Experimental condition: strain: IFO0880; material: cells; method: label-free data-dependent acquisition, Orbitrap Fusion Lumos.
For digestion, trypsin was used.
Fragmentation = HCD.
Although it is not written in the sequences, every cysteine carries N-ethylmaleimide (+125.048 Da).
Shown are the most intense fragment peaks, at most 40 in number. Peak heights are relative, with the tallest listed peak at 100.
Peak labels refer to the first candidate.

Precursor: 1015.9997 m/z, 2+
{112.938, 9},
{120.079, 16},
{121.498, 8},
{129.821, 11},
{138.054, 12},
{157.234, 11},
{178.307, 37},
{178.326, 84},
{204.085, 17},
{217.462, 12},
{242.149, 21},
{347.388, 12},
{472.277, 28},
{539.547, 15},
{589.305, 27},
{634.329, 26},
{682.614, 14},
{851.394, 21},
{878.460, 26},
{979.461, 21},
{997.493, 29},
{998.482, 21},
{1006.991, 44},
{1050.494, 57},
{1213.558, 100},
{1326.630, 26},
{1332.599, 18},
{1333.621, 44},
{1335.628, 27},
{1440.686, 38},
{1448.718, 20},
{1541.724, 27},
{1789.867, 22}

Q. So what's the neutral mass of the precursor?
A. 2029.985 Da, found by subtracting 1.00728 from the m/z and multiplying the difference by 2.

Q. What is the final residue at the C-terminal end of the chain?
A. Arginine, i.e. R.

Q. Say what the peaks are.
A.
589.305 → y5
851.394 → y7 +FD
979.461 → y8 +Q
1050.494 → y9 +A
1213.558 → y10 +Y
1326.630 → y11 +L
1440.686 → y12 +N
1541.724 → y13 +T
1789.867 → y15 +TF
242.149 → b2 +QL
1006.991 → p-H2O++
120.079 → imm. F

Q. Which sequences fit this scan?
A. QLTFTNLYAQFDQGQTR [99%]

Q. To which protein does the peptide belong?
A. RHTO0S25e00518g1_1 (RHTO0S_25e00518g, A0A061BH42, Rhodotorula toruloides), residues 45 to 61; the same sequence is also encoded elsewhere (other genes: 1).